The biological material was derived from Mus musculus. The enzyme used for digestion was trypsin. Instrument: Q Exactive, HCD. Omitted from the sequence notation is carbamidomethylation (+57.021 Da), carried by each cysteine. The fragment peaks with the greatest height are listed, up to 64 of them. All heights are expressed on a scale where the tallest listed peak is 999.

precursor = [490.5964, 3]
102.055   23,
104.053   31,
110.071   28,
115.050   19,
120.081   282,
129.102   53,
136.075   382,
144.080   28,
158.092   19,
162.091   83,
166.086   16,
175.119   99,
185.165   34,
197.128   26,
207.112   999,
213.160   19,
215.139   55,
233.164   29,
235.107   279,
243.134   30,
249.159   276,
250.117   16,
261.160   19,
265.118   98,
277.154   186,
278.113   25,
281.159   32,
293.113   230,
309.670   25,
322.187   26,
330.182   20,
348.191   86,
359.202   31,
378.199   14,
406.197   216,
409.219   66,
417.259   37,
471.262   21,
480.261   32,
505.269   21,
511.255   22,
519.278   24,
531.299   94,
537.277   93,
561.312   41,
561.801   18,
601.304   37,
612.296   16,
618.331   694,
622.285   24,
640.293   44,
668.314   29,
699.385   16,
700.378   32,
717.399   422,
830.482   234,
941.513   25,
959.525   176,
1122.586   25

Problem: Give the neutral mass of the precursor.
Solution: With 1.00728 as the proton mass, (m/z − 1.00728) × 3 = 1468.767 Da.

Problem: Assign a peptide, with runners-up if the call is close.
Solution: SFLYEIVSNK[GG]R
Probability correct: 0.99

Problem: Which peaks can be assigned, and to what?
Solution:
  175.12 y1 +R
  417.26 y2 +K[GG]
  531.30 y3 +N
  618.33 y4 +S
  309.67 y4(2+)
  717.40 y5 +V
  359.20 y5(2+)
  830.48 y6 +I
  959.53 y7 +E
  480.26 y7(2+)
  1122.59 y8 +Y
  561.80 y8(2+)
  235.11 b2 +SF
  348.19 b3 +L
  511.26 b4 +Y
  640.29 b5 +E
  158.09 y1-17
  601.30 y4-17
  699.39 y5-18
  700.38 y5-17
  941.51 y7-18
  471.26 y7-18(2+)
  330.18 b3-18
  622.29 b5-18
  207.11 a2
  185.17 IV-28 internal
  213.16 IV internal
  215.14 EI-28 internal
  233.16 FL-28 internal
  243.13 EI internal
  249.16 LY-28 internal
  261.16 FL internal
  265.12 YE-28 internal
  277.15 LY internal
  293.11 YE internal
  406.20 LYE internal
  519.28 LYEI internal
  102.06 Imm-E
  120.08 Imm-F
  136.08 Imm-Y